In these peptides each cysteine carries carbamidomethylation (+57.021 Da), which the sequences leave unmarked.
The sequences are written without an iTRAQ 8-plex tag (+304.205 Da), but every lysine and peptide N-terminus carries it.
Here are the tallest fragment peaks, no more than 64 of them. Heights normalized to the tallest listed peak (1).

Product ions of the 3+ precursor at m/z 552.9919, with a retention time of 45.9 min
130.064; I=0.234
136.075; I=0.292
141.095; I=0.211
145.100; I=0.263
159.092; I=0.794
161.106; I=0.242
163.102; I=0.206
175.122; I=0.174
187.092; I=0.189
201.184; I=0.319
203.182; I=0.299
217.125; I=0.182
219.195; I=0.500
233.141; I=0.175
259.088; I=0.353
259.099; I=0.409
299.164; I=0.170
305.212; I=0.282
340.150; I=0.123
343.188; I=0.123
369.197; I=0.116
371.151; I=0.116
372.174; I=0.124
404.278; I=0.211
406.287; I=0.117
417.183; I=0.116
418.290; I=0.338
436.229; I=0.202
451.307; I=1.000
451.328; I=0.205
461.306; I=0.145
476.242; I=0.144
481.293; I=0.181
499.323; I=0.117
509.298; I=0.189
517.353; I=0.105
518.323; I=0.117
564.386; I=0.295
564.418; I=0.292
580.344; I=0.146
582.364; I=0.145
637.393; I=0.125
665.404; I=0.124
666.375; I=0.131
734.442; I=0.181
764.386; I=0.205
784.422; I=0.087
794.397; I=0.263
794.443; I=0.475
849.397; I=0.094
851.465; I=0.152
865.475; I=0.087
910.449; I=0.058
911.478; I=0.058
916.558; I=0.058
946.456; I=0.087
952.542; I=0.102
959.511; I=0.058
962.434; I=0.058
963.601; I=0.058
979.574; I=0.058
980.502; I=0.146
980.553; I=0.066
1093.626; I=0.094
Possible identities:
- VGGFEWLIK (prob. 99%)
PTMs: only the fixed ones | Calculated mass: 1655.9860 Da | Precursor error: -19.4 ppm | Backbone bonds with an ion: 8 of 8 | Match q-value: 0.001 | Order taken from the database: none
Ion assignments: [(159.092, "imm W"), (305.212, "intact tag"), (404.278, "b1"), (451.328, "y1"), (461.306, "b2"), (518.323, "b3"), (564.418, "y2"), (665.404, "b4"), (794.443, "b5"), (952.542, "a6"), (980.502, "b6"), (1093.626, "b7")]

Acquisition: Organism of origin: Arachis hypogaea. Recorded for this sample: run type: fraction series; material: shell; extract: high-pH reversed-phase peptide fraction; itraq channels: mixed treatment conditions. Proteins were cut into peptides with trypsin. Acquired on TripleTOF 5600.